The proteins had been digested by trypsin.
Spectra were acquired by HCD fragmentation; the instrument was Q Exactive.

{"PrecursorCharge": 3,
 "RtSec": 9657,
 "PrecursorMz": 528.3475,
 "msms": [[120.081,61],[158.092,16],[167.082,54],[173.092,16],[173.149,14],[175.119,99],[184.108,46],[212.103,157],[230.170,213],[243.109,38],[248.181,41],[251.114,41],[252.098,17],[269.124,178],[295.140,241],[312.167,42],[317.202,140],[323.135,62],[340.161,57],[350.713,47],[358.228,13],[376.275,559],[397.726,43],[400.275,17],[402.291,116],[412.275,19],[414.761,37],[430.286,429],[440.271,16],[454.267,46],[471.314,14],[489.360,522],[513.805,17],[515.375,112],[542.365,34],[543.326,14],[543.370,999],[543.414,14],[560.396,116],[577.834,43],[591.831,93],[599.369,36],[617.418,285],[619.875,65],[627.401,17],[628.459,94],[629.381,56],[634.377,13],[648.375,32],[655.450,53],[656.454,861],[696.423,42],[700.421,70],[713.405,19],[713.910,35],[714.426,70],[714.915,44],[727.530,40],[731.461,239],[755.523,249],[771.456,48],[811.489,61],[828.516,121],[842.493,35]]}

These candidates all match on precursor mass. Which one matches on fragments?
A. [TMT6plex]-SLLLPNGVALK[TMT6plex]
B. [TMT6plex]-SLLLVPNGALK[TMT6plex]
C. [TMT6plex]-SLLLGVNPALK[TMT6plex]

B

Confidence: 0.99
Marked peaks: int PN-CO at 184.108; int PN at 212.103; whole tag at 230.170; int NGA at 243.109; int PNG at 269.124; b1 at 317.202; int PNGA at 340.161; y1 at 376.275; a2 at 402.291; b2-H2O at 412.275; y6++ at 414.761; b2 at 430.286; y2 at 489.360; a3 at 515.375; b3 at 543.370; y3 at 560.396; y4 at 617.418; a4 at 628.459; b4 at 656.454; a5 at 727.530; y5 at 731.461; b5 at 755.523; y6-NH3 at 811.489; y6 at 828.516